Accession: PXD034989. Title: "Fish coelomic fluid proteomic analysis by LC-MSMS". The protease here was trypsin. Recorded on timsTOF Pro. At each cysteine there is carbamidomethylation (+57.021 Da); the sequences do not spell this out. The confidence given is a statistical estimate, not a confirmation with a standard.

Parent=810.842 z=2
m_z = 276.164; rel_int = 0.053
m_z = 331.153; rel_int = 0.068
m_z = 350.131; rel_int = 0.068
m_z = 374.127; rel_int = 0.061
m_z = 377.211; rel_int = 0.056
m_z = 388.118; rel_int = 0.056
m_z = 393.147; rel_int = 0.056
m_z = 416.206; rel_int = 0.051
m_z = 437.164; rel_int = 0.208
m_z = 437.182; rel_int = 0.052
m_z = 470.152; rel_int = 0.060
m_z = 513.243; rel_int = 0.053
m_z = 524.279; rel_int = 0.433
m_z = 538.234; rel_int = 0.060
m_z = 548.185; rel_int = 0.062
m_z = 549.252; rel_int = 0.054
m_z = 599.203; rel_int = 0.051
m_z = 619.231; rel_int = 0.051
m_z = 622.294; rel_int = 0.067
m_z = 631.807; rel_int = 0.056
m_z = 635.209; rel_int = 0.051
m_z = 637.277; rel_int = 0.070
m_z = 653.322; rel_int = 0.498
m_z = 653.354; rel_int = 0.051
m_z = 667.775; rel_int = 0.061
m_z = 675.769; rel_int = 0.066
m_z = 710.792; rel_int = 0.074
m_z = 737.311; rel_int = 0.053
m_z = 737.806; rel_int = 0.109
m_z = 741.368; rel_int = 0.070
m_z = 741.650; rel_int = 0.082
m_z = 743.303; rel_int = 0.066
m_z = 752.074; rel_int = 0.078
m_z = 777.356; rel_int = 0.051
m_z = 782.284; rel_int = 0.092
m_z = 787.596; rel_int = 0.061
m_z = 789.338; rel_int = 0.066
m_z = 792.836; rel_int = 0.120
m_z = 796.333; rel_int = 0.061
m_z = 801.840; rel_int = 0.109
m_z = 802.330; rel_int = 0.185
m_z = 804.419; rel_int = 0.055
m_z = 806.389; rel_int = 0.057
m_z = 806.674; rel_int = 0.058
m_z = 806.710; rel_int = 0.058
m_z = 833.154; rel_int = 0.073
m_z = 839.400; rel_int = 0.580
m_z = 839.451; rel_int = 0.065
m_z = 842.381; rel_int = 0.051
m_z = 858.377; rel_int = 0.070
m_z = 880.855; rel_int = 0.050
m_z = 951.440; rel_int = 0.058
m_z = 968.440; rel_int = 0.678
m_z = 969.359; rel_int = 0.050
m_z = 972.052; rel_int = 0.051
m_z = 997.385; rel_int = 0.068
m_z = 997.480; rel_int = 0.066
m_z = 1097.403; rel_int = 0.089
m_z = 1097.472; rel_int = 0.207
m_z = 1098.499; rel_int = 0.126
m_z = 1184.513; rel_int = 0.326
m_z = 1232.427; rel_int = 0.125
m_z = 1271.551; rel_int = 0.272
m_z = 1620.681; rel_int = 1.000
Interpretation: FSDSSEEWEFTTR (0.99)
PTMs: none
Molecular formula: C71H97N17O27
Monoisotopic mass: 1619.6740 Da
Matched intensity: 61%
Bonds covered: 10 of 12
Neutral mass: 1619.669 Da
What each peak is:
* 276.164 = y2
* 350.131 = b3
* 377.211 = y3
* 437.164 = b4
* 524.279 = y4
* 653.322 = y5
* 737.311 = y12(2+)
* 782.284 = b7
* 801.840 = prec-18(2+)
* 802.330 = prec-17(2+)
* 839.400 = y6
* 968.440 = y7
* 1097.403 = b9
* 1097.472 = y8
* 1184.513 = y9
* 1271.551 = y10
* 1620.681 = prec